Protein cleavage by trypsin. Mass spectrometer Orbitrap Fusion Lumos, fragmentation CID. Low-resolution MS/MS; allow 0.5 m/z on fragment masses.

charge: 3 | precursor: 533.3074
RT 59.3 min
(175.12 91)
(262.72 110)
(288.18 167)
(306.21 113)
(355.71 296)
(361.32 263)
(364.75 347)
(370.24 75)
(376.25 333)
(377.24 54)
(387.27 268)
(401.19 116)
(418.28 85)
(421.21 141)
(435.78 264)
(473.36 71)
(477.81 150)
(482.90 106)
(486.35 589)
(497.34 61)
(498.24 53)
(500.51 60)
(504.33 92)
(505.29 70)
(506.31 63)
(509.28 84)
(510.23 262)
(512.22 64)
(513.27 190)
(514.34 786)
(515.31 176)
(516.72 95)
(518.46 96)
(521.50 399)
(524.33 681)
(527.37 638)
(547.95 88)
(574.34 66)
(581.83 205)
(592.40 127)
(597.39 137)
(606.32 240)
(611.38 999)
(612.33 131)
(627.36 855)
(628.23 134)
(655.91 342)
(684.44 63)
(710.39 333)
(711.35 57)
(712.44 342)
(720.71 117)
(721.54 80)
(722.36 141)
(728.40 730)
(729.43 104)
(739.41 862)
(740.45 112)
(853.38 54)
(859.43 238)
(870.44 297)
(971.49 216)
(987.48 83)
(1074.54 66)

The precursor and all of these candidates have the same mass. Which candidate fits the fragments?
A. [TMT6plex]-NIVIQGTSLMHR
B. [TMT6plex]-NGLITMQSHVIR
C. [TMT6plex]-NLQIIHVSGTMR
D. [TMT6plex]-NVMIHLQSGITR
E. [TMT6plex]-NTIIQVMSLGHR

[TMT6plex]-NGLITMQSHVIR, labeled B. Count the b and y ions that match: 5 for A, 23 for B, 5 for C, 6 for D and 3 for E.

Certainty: 99%
Peak annotations:
* 175.12 = y1
* 288.18 = y2
* 387.27 = y3
* 524.33 = y4
* 262.72 = y4(2+)
* 611.38 = y5
* 306.21 = y5(2+)
* 739.41 = y6
* 870.44 = y7
* 435.78 = y7(2+)
* 971.49 = y8
* 401.19 = b2
* 514.34 = b3
* 627.36 = b4
* 728.40 = b5
* 364.75 = b5(2+)
* 859.43 = b6
* 987.48 = b7
* 1074.54 = b8
* 606.32 = b9(2+)
* 655.91 = b10(2+)
* 712.44 = b11(2+)
* 722.36 = y6-NH3
* 361.32 = y6-H2O(2+)
* 853.38 = y7-NH3
* 497.34 = b3-NH3
* 710.39 = b5-H2O
* 421.21 = b6-H2O(2+)
* 597.39 = b9-H2O(2+)
* 486.35 = a3 or y8(2+)
* 527.37 = precursor-H2O(3+)
* 515.31 = b3 M+1
* 612.33 = y5 M+1
* 628.23 = b4 M+1
* 729.43 = b5 M+1
* 740.45 = y6 M+1